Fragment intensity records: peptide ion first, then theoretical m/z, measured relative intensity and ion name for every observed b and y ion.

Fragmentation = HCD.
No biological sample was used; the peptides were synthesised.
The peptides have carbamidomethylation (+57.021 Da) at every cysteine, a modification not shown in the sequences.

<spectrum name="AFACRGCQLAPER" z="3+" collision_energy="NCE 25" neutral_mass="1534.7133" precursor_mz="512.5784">
<mass_to_charge>175.119 201.111 219.113 290.150 401.214 472.251 476.200 532.742 543.777 585.336 623.793 659.311 713.394 732.845 823.334 951.392</mass_to_charge>
<int>114 79 1164 134 1072 1134 323 385 301 546 1603 9999 153 812 124 329</int>
<ion>"y1" "y3^2+" "b2" "b3" "y3" "y4" "b8^2+" "b9^2+" "y9^2+" "y5" "y10^2+" "y11^2+" "y6" "y12^2+" "b7" "b8"</ion>
</spectrum>

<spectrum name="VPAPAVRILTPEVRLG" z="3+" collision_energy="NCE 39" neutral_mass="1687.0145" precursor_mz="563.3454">
<mass_to_charge>189.123 197.128 268.166 335.698 345.224 365.218 386.222 402.758 436.255 444.293 573.336 577.356 626.890 662.409 670.388 672.406 691.425 710.935 746.454 771.436 794.980 804.509 884.520 997.604 1244.736 1323.811</mass_to_charge>
<int>142 1092 412 649 134 15 35 15 30 2529 296 144 458 1295 1549 24 16 9999 4033 458 2411 44 384 371 16 14</int>
<ion>"y2" "b2" "b3" "y6^2+" "y3" "b4" "y7^2+" "b8^2+" "b5" "y4" "y5" "y10^2+" "y11^2+" "y12^2+" "y6" "b13^2+" "b7" "y13^2+" "y14^2+" "y7" "y15^2+" "b8" "y8" "y9" "b12" "y12"</ion>
</spectrum>

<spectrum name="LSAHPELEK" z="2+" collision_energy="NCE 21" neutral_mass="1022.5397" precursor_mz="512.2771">
<mass_to_charge>147.113 201.123 272.160 276.155 376.701 389.239 409.219 412.219 439.224 455.735 518.282 615.335 635.315 748.399 752.394 823.431 877.441 910.463</mass_to_charge>
<int>2204 1661 258 550 2907 967 6303 7094 329 8373 215 9999 843 688 2411 1969 2705 925</int>
<ion>"y1" "b2" "b3" "y2" "y6^2+" "y3" "b4" "y7^2+" "b8^2+" "y8^2+" "y4" "y5" "b6" "b7" "y6" "y7" "b8" "y8"</ion>
</spectrum>

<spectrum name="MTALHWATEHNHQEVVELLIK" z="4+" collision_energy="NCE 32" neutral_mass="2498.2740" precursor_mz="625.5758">
<mass_to_charge>147.113 233.095 260.197 373.281 486.365 519.905 554.276 562.920 595.942 604.356 615.408 628.965 646.796 661.377 671.979 695.029 714.476 715.325 729.907 732.724 747.369 756.403 779.354 790.085 813.544 843.876 844.952 880.471 893.410 912.440 942.944 973.510 1007.465 1042.040 1070.646 1207.704</mass_to_charge>
<int>5493 3069 4096 1311 2398 703 714 1672 1005 1138 1787 964 810 680 1265 5190 3393 1701 1715 969 695 4460 1946 9999 1374 2145 2409 4677 948 1041 2037 6713 1423 1472 1248 702</int>
<ion>"y1" "b2" "y2" "y3" "y4" "b13^3+" "b5" "b14^3+" "b15^3+" "y10^2+" "y5" "b16^3+" "b11^2+" "y11^2+" "b17^3+" "y17^3+" "y6" "b12^2+" "y12^2+" "y18^3+" "b19^3+" "y19^3+" "b13^2+" "y20^3+" "y7" "b14^2+" "y14^2+" "y15^2+" "b15^2+" "b8" "b16^2+" "y16^2+" "b17^2+" "y17^2+" "y9" "y10"</ion>
</spectrum>

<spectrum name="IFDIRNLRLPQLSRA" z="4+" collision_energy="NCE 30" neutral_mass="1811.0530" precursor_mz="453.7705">
<mass_to_charge>261.160 333.188 336.195 376.187 392.737 441.937 446.272 470.788 479.632 514.804 517.974 527.330 566.997 574.331 584.352 671.383 683.901 784.468</mass_to_charge>
<int>89 80 115 46 23 67 113 39 6259 48 3313 68 9999 40 172 214 45 48</int>
<ion>"b2" "y3" "y6^2+" "b3" "y7^2+" "y11^3+" "y4" "y8^2+" "y12^3+" "b8^2+" "y13^3+" "y9^2+" "y14^3+" "y5" "y10^2+" "y6" "b11^2+" "y7"</ion>
</spectrum>

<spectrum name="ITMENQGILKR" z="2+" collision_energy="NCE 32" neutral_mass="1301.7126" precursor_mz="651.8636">
<mass_to_charge>175.119 215.139 303.214 414.756 416.298 475.222 479.277 529.382 544.798 586.404 589.265 595.322 714.462 717.324 774.345 828.505 887.429 957.548 1088.588 1189.636</mass_to_charge>
<int>4272 4272 1366 1440 3405 632 1892 826 8334 4753 330 9999 2529 494 384 6977 281 6108 8027 2578</int>
<ion>"y1" "b2" "y2" "y7^2+" "y3" "b4" "y8^2+" "y4" "y9^2+" "y5" "b5" "y10^2+" "y6" "b6" "b7" "y7" "b8" "y8" "y9" "y10"</ion>
</spectrum>